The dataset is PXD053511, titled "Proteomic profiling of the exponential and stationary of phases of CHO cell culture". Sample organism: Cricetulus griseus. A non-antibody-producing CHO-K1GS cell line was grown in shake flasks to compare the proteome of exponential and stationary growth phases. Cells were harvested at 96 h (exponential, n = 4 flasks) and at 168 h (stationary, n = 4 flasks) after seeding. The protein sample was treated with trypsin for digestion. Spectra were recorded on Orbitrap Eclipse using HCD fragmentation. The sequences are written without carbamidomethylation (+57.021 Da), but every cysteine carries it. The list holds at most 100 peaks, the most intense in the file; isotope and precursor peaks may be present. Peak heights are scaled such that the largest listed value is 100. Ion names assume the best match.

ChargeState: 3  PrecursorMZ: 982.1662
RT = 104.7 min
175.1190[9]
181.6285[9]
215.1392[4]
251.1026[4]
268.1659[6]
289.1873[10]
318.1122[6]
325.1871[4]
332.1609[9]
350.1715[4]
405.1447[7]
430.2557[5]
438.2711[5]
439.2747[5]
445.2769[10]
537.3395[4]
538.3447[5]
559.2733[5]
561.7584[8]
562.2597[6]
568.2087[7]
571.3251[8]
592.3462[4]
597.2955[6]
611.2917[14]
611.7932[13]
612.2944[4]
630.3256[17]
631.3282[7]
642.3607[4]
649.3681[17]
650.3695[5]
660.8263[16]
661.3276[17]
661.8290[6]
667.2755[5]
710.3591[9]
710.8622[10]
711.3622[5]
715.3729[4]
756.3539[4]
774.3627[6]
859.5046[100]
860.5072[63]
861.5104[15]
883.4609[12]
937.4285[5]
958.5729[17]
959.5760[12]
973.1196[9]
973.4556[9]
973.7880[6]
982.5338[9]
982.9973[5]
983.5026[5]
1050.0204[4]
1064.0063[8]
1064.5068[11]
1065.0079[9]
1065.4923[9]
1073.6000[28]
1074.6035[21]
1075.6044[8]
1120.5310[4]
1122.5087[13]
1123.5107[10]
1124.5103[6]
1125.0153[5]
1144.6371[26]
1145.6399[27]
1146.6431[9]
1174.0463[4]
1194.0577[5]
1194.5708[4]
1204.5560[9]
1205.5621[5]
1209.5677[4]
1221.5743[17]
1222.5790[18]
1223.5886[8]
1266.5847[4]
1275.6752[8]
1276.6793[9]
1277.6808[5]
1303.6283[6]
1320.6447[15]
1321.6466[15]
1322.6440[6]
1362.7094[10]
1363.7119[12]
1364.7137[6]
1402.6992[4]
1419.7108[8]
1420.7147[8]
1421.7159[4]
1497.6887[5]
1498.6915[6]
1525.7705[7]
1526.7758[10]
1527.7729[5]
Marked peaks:
215.1392  b2+
251.1026  internal-YS
268.1659  internal-PLG
289.1873  y3+
318.1122  internal-MAD
325.1871  y7++
332.1609  internal-VYS-H2O
350.1715  internal-VYS
405.1447  internal-SMAD
430.2557  y9++
445.2769  y5+
559.2733  b5+
571.3251  internal-PLGFGV
592.3462  y6+
649.3681  y7+
650.3695  y7+ M+1
756.3539  b7-H2O+
774.3627  b7+
859.5046  y9+
860.5072  y9+ M+1
861.5104  y9+ M+2
937.4285  b8+
958.5729  y10+
959.5760  y10+ M+1
1065.4923  b9+
1073.6000  y11+
1074.6035  y11+ M+1
1075.6044  y11+ M+2
1122.5087  b10+
1123.5107  b10+ M+1
1124.5103  b10+ M+2
1144.6371  y12+
1145.6399  y12+ M+1
1146.6431  y12+ M+2
1204.5560  b11-NH3+
1205.5621  b11-NH3+ M+1
1221.5743  b11+
1222.5790  b11+ M+1
1223.5886  b11+ M+2
1275.6752  y13+
1276.6793  y13+ M+1
1277.6808  y13+ M+2
1303.6283  b12-NH3+
1320.6447  b12+
1321.6466  b12+ M+1
1322.6440  b12+ M+2
1362.7094  y14+
1363.7119  y14+ M+1
1364.7137  y14+ M+2
1419.7108  b13+
1420.7147  b13+ M+1
1421.7159  b13+ M+2
1525.7705  y15+
1526.7758  y15+ M+1
1527.7729  y15+ M+2
Proposed peptide: ITENTSQYQGVVVYSMADVPLGFGVAAK, probability 0.99
Molecular formula: C132H206N32O42S
Precursor error: +2.7 ppm
Share of listed intensity explained: 68%
Cleavages seen: 19 of 27
Residues whose order the peaks leave open: I1-T2, E3-T5, S6-Q7, P20-L21, G24-V25, A26-K28